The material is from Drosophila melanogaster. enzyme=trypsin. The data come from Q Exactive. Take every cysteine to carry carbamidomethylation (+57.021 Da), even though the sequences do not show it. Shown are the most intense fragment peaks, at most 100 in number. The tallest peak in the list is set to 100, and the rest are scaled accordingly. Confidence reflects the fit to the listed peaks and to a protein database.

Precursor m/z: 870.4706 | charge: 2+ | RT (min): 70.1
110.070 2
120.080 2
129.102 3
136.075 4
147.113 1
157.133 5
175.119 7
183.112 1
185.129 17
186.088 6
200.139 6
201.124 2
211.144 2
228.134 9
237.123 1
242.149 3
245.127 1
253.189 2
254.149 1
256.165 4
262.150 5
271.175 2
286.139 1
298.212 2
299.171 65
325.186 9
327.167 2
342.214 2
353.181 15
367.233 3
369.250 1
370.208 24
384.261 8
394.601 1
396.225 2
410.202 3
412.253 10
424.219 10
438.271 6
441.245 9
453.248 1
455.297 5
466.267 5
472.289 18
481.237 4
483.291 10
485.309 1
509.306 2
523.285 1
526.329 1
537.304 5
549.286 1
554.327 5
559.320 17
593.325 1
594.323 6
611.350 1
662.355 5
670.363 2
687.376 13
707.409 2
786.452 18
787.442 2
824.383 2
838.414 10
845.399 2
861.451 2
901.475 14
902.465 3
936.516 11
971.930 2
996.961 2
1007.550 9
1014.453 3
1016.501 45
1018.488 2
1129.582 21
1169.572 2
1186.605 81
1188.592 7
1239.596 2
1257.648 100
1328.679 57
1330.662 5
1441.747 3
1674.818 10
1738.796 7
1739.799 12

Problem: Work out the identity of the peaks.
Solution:
175.119: y1 +R
262.150: y2 +S
472.289: y4 +PI
559.320: y5 +S
687.376: y6 +Q
786.452: y7 +V
901.475: y8 +D
1016.501: y9 +D
1129.582: y10 +L
1186.605: y11 +G
1257.648: y12 +A
1328.679: y13 +A
1441.747: y14 +L
185.129: b2 +IA
299.171: b3 +N
412.253: b4 +L
483.291: b5 +A
554.327: b6 +A
611.350: b7 +G
245.127: y2-NH3
1169.572: y11-NH3
466.267: b5-NH3
537.304: b6-NH3
594.323: b7-NH3
707.409: b8-NH3
157.133: a2
271.175: a3
384.261: a4
455.297: a5
861.451: precursor-H2O^2
183.112: internal-IS-H2O
186.088: internal-AN
200.139: internal-NL-CO
201.124: internal-IS
211.144: internal-PI
228.134: internal-NL
242.149: internal-AGL
256.165: internal-LAA
286.139: internal-GLD
370.208: internal-ANLA

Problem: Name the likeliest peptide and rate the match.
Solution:
- IANLAAGLDDVQSPISR	0.99

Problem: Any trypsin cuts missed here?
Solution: Missed sites: 0.